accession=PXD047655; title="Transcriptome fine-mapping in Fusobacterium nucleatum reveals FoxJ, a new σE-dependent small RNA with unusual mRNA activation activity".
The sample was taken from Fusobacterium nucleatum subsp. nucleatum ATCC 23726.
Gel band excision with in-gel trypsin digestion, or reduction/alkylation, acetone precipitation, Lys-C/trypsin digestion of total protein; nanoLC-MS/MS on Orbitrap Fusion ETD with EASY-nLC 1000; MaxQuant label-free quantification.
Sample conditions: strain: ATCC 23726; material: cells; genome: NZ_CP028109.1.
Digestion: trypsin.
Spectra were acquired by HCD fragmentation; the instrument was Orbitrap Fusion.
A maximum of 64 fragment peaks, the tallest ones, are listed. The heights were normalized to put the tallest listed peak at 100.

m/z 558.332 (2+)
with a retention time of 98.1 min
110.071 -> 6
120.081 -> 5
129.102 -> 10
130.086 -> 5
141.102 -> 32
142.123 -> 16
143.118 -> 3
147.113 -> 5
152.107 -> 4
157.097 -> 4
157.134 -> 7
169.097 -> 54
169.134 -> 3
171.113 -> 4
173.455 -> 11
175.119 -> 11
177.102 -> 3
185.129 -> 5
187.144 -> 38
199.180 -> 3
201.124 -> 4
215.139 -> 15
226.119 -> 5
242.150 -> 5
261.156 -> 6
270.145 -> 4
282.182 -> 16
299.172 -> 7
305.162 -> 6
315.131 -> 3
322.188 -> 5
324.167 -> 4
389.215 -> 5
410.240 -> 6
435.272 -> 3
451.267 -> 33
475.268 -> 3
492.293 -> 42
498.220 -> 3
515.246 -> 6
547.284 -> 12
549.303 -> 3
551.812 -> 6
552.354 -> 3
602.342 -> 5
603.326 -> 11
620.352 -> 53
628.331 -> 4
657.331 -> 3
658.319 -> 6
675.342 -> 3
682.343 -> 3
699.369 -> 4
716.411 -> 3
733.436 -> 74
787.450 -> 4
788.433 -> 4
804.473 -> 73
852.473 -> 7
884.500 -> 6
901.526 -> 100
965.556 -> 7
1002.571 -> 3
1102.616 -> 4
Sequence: ITPALQGLFR
Conf.: 99%
Other candidates: none in contention
PTMs: none
Molecular formula: C52H86N14O13
Share of listed intensity explained: 78%
Backbone bonds with an ion: 9 of 9
Source protein: Pyruvate synthase (nifJ, D5RDA3)
Measured neutral mass: 1114.649 Da
Residues the ladder does not order: none
Ion assignments:
110.071 -> 6 [?]
120.081 -> 5 [immonium F]
129.102 -> 10 [?]
130.086 -> 5 [?]
141.102 -> 32 [internal PA-CO]
142.123 -> 16 [?]
143.118 -> 3 [internal GL-CO]
147.113 -> 5 [?]
152.107 -> 4 [?]
157.097 -> 4 [?]
157.134 -> 7 [internal AL-CO]
169.097 -> 54 [internal PA]
169.134 -> 3 [?]
171.113 -> 4 [internal GL]
173.455 -> 11 [?]
175.119 -> 11 [y1+]
177.102 -> 3 [?]
185.129 -> 5 [internal AL]
187.144 -> 38 [a2+]
199.180 -> 3 [?]
201.124 -> 4 [?]
215.139 -> 15 [b2+]
226.119 -> 5 [?]
242.150 -> 5 [internal LQ]
261.156 -> 6 [?]
270.145 -> 4 [internal TPA]
282.182 -> 16 [internal PAL]
299.172 -> 7 [internal LQG]
305.162 -> 6 [y2-NH3+]
315.131 -> 3 [?]
322.188 -> 5 [y2+]
324.167 -> 4 [?]
389.215 -> 5 [?]
410.240 -> 6 [internal PALQ]
435.272 -> 3 [y3+]
451.267 -> 33 [y8++]
475.268 -> 3 [y4-NH3+]
492.293 -> 42 [y4+]
498.220 -> 3 [?]
515.246 -> 6 [?]
547.284 -> 12 [?]
549.303 -> 3 [?]
551.812 -> 6 [?]
552.354 -> 3 [?]
602.342 -> 5 [?]
603.326 -> 11 [y5-NH3+]
620.352 -> 53 [y5+]
628.331 -> 4 [?]
657.331 -> 3 [?]
658.319 -> 6 [?]
675.342 -> 3 [?]
682.343 -> 3 [?]
699.369 -> 4 [?]
716.411 -> 3 [y6-NH3+]
733.436 -> 74 [y6+]
787.450 -> 4 [y7-NH3+]
788.433 -> 4 [?]
804.473 -> 73 [y7+]
852.473 -> 7 [?]
884.500 -> 6 [y8-NH3+]
901.526 -> 100 [y8+]
965.556 -> 7 [?]
1002.571 -> 3 [y9+]
1102.616 -> 4 [?]
Likely interfering peptide: VGLISVHLFRPFSAK (3+, m/z 557.66): y1+ 147.113, b2+ 157.097, y5+ 549.303, y7+ 852.473, y8+ 965.556, y9+ 1102.616